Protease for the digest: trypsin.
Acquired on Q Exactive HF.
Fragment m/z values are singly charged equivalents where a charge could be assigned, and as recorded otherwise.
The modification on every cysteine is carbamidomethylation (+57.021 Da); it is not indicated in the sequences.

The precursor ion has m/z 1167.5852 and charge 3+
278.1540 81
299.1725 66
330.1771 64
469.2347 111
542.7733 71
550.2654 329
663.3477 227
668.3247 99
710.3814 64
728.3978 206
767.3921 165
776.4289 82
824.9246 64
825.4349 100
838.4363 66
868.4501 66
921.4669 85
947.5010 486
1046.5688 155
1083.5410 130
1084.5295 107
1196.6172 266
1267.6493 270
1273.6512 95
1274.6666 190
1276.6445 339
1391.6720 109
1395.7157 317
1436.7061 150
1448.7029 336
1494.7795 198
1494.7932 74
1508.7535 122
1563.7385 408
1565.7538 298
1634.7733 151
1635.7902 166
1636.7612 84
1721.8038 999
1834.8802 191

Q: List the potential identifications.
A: NSKPVTTPEEIAQVATISAN[Deamidated]GDTEVGNIISNAMK (almost certain)

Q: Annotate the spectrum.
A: 278.1540 [y2]; 550.2654 [y5]; 663.3477 [y6]; 776.4289 [y7]; 947.5010 [y9]; 1046.5688 [y10]; 1276.6445 [y12]; 1391.6720 [y13]; 1448.7029 [y14]; 1563.7385 [y15]; 1634.7733 [y16]; 1721.8038 [y17]; 1834.8802 [y18]; 330.1771 [b3]; 728.3978 [b7]; 825.4349 [b8]; 1083.5410 [b10]; 1196.6172 [b11]; 1267.6493 [b12]; 1395.7157 [b13]; 1494.7795 [b14]; 710.3814 [b7-H2O]; 469.2347 [b9-NH3++]; 824.9246 [b16-H2O++]; 299.1725 [int AQV]; 668.3247 [int PEEIAQ]; 1635.7902 [y16 M+1]

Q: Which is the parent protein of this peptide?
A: 60 kDa heat shock protein, mitochondrial (hspd1, Q803B0), residues 158 to 191.

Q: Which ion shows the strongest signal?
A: The ion y17 gives the peak at m/z 1721.8038; it corresponds to the last 17 residues (SANGDTEVGNIISNAMK), charge 1+.

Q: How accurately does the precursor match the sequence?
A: The theoretical m/z is 1167.5857, which gives an error of -0.4 ppm.